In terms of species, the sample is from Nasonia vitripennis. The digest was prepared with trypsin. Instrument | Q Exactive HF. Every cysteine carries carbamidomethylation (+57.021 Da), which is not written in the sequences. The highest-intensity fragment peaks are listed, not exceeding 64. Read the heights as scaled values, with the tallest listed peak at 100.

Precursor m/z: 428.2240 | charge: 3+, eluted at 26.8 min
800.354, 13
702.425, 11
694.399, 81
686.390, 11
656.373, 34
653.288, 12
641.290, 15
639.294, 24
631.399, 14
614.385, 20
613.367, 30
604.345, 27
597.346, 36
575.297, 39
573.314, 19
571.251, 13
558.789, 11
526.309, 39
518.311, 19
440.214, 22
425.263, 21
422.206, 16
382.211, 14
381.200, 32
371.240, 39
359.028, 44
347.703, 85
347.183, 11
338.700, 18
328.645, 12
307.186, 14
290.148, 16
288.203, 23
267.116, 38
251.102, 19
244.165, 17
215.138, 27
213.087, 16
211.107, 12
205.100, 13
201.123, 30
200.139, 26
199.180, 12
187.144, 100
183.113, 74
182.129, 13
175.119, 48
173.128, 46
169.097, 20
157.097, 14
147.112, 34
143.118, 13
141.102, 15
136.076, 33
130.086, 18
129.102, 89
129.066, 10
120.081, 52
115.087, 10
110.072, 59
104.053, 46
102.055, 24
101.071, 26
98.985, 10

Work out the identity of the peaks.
{"a1": 101.071, "immonium E": 102.055, "immonium M": 104.053, "immonium H": 110.072, "y1": 175.119, "a2": 200.139, "b2-NH3": 211.107, "y2": 288.203, "y6-H2O++": 338.700, "y6++": 347.703, "y3": 425.263, "b4-H2O": 440.214, "y4": 526.309, "b5-H2O": 571.251, "y5": 597.346, "y6": 694.399}

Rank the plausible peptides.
{"QVETMPATHIR": "99%"}

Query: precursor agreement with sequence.
Taking 428.2239 as the calculated m/z, the error equals +0.2 ppm.

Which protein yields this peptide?
Metastasis-associated protein MTA3 (A0A7M7H3X0), residues 210 to 220; number of other genes with the same peptide: 1.